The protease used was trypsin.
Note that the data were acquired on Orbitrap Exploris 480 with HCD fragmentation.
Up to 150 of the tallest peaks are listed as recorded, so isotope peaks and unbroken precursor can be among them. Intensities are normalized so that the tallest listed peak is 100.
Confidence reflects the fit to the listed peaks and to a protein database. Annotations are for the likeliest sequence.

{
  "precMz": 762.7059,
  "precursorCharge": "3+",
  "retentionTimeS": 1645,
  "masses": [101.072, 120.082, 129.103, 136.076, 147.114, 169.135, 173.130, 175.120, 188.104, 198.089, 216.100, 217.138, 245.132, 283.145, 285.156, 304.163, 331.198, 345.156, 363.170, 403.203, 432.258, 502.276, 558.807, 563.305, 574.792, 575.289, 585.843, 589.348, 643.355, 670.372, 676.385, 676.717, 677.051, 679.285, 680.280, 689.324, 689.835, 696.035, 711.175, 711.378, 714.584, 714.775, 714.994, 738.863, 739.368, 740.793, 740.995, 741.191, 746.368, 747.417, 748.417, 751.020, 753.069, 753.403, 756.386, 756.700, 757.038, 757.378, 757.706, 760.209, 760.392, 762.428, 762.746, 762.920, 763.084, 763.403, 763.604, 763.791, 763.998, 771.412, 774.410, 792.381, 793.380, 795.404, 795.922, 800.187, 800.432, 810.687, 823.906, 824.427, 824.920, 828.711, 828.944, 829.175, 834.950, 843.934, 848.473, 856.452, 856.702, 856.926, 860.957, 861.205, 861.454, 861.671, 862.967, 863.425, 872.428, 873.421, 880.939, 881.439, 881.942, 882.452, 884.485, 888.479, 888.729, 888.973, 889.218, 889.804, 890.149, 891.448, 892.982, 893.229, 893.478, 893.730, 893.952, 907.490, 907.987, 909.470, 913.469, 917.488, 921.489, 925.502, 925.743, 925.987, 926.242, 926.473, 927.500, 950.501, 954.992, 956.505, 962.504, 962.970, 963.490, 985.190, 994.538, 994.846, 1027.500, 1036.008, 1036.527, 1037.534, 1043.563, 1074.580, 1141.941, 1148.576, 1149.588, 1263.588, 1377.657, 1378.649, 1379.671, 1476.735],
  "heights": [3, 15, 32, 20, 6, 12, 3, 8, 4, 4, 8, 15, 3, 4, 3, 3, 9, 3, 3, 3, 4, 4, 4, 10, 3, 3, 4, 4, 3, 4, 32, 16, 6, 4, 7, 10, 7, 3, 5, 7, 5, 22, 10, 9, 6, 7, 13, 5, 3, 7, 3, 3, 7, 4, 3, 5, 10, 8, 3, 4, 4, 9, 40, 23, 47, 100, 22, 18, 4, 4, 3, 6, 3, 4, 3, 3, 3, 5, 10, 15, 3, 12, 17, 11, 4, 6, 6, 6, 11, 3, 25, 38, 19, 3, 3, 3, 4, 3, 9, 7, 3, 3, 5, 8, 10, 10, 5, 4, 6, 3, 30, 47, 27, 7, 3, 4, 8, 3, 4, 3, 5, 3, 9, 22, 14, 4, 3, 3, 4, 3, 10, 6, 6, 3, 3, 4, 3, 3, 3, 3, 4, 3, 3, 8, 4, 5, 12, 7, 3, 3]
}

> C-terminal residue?
Arginine (R)

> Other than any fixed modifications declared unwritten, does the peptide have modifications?
No modifications to list.

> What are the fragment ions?
175.120 = y1 +R, 304.163 = y2 +E, 432.258 = y3 +K, 563.305 = y4 +M, 676.385 = y5 +I, 747.417 = y6 +A, 848.473 = y7 +T, 962.504 = y8 +N, 1148.576 = y10 +GE, 574.792 = y10++, 1263.588 = y11 +D, 1377.657 = y12 +N, 689.324 = y12++, 1476.735 = y13 +V, 738.863 = y13++, 795.404 = y14++ +L, 823.906 = y15++ +G, 880.939 = y16++ +N, 1036.008 = y18++ +FY, 216.100 = b2 +QS, 363.170 = b3 +F, 872.428 = y16-NH3++, 1027.500 = y18-NH3++, 198.089 = b2-H2O, 345.156 = b3-H2O, 679.285 = b6-H2O, 680.280 = b6-NH3, 792.381 = b7-H2O, 891.448 = b8-H2O, 101.072 = a1, 188.104 = a2, 756.700 = precursor-H2O+++, 757.038 = precursor-NH3+++, 285.156 = internal-NGL, 120.082 = imm. F, 136.076 = imm. Y, 575.289 = y10++ isotope, 739.368 = y13++ isotope, 748.417 = y6 isotope, 757.378 = precursor-NH3+++ isotope, 757.706 = precursor-NH3+++ 2nd isotope, 793.380 = b7-H2O isotope, 881.439 = y16++ isotope, 881.942 = y16++ 2nd isotope, 1149.588 = y10 isotope, 1378.649 = y12 isotope

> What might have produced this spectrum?
QSFYNGLVNDGENTAIMKER
How sure: 0.99
Competing matches: none

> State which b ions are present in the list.
b2 and b3.

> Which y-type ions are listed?
y1, y2, y3, y4, y5, y6, y7, y8, y10, y11, y12, y13, y14, y15, y16 and y18.